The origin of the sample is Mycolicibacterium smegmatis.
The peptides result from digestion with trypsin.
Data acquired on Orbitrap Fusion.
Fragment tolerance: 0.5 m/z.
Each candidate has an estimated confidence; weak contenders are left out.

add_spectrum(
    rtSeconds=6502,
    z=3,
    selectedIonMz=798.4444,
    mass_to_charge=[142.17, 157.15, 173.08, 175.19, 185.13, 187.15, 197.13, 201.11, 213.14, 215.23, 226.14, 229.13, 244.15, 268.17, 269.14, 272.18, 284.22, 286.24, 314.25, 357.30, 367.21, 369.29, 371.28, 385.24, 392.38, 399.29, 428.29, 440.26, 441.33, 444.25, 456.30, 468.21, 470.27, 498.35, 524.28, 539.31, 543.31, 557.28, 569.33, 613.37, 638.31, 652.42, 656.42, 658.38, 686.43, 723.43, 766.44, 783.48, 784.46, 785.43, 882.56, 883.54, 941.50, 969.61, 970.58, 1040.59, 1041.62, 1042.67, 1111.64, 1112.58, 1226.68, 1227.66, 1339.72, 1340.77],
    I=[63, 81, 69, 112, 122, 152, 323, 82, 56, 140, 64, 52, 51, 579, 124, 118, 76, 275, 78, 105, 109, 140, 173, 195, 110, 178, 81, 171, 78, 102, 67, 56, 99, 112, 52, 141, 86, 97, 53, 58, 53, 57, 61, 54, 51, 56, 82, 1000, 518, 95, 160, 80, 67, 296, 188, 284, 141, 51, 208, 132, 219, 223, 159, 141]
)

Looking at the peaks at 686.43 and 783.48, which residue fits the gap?
Observed 97.05, residue mass 97.05, matched to proline (P).

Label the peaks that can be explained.
175.19  y1 +R
369.29  y3 +GH
185.13  y3^2+
440.26  y4 +A
539.31  y5 +V
686.43  y6 +F
783.48  y7 +P
392.38  y7^2+
882.56  y8 +V
969.61  y9 +S
1040.59  y10 +A
1111.64  y11 +A
1226.68  y12 +D
1339.72  y13 +L
215.23  b2 +LT
286.24  b3 +A
399.29  b4 +L
498.35  b5 +V
569.33  b6 +A
941.50  b10
766.44  y7-17
197.13  b2-18
268.17  b3-18
652.42  b7-18
723.43  b8-18
187.15  a2
371.28  a4 or b8^2+
784.46  y7 isotope
883.54  y8 isotope
970.58  y9 isotope
1112.58  y11 isotope
1340.77  y13 isotope

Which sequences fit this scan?
LTALVATAAEILDAASVPFVAGHR
Probability correct: 99%

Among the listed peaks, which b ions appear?
b2, b3, b4, b5, b6 and b10.

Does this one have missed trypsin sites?
None present.

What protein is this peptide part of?
Inositol-1-monophosphatase ImpA (impA, A0QX86), residues 12 to 35.

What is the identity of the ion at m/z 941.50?
Peak at m/z 941.50, assigned b10: the first 10 residues (LTALVATAAE), charge 1+.